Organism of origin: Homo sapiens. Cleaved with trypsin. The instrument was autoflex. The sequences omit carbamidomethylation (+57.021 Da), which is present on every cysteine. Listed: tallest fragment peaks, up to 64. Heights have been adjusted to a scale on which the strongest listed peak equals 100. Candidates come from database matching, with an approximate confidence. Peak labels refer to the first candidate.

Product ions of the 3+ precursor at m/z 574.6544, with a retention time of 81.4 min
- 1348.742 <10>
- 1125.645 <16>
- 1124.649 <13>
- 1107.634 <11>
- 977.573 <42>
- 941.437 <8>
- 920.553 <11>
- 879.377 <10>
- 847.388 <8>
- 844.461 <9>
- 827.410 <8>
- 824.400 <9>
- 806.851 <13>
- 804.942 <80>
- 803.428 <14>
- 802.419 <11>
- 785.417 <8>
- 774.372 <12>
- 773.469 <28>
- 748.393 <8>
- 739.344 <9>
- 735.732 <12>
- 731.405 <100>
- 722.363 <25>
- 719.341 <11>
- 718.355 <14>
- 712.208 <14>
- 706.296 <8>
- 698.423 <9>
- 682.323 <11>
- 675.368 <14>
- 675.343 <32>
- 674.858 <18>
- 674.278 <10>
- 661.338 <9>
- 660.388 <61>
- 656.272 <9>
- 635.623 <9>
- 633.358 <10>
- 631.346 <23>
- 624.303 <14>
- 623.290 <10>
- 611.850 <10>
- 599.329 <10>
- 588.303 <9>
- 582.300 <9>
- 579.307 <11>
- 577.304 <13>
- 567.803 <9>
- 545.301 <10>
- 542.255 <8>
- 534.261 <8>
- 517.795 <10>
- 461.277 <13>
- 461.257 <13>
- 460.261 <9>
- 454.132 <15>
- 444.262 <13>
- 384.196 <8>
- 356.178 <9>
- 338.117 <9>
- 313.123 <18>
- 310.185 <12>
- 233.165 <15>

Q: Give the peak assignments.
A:
233.165 → a2
461.277 → b4
631.346 → y11(2+)
660.388 → y6
674.858 → y12(2+)
731.405 → y13(2+)
773.469 → y7
802.419 → b7
804.942 → y14(2+)
920.553 → y8
977.573 → y9
1124.649 → y10
1125.645 → y10+i
1348.742 → y12

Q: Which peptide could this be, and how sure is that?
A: LFLSHFGFLSLEALK (prob. 99%)

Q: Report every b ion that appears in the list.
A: b4 and b7.

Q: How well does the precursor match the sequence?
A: The calculated m/z comes out at 574.6590, for an error of -8.0 ppm.

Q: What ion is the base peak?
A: m/z 731.405 is y13(2+): the last 13 residues (LSHFGFLSLEALK), charge 2+.

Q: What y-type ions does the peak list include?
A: y6, y7, y8, y9, y10, y11, y12, y13 and y14.